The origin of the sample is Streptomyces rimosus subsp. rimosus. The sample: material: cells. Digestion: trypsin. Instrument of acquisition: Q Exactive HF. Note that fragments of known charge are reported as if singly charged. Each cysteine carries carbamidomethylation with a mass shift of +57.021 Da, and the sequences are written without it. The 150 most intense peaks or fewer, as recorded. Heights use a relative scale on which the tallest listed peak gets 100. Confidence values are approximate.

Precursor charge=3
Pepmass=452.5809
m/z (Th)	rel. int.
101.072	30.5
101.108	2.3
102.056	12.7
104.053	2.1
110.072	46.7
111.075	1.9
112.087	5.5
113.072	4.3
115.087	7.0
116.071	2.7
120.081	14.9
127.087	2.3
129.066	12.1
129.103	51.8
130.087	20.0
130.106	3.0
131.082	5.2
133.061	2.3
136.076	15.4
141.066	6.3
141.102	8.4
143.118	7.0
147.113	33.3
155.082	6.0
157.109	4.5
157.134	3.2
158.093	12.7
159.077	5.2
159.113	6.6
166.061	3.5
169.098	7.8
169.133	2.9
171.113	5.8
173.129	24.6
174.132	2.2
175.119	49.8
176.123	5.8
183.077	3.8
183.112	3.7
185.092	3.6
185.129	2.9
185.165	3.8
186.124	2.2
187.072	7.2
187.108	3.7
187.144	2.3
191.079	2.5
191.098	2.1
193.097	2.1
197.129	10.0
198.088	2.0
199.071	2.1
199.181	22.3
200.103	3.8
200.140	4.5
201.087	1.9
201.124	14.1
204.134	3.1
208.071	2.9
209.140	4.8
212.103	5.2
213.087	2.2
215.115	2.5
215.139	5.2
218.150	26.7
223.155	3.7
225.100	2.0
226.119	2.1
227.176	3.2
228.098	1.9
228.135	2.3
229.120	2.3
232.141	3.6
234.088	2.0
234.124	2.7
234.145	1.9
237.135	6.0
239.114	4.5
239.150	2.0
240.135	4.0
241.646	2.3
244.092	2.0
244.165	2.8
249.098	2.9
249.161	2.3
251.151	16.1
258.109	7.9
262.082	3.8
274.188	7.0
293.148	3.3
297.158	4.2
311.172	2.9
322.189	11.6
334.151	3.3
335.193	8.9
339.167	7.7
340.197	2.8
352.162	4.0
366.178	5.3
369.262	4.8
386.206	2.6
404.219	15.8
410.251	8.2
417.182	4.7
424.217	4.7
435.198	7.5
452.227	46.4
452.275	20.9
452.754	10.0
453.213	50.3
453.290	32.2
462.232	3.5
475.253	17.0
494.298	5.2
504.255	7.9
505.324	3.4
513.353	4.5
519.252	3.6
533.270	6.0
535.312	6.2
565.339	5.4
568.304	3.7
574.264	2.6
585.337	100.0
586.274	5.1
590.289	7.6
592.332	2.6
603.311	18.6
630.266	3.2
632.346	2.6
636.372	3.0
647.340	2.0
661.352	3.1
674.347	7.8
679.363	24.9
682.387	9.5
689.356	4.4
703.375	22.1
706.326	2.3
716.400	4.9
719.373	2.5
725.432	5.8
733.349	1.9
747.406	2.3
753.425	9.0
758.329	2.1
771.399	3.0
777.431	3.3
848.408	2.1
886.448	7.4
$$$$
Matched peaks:
- y1 +K, 147.113
- y2 +A, 218.150
- y4 +GE, 404.219
- y5 +A, 475.253
- y6 +Q, 603.311
- y7 +A, 674.347
- y8 +P, 771.399
- y8^2, 386.206
- b3 +RVL, 369.262
- b5 +TD, 585.337
- b6 +P, 682.387
- b7 +A, 753.425
- y1-H2O, 129.103
- y1-NH3, 130.087
- y2-H2O, 200.140
- y2-NH3, 201.124
- b2-NH3, 239.150
- b2-NH3^2, 120.081
- a7, 725.432
- int(AGE), 258.109
- int(PAQ), 297.158
- imm. Q, 101.072
- imm. K, 101.108
- imm. E, 102.056
- imm. R-NH3, 112.087
- y1-H2O 13C, 130.106
Proposed peptide: RVLTDPAQAGEAK
How sure: confident
Other contenders: nothing close
Mass error: +0.3 ppm | Explained intensity: 33% | Cleavages seen: 8 of 12 | Neutral mass: 1354.721 Da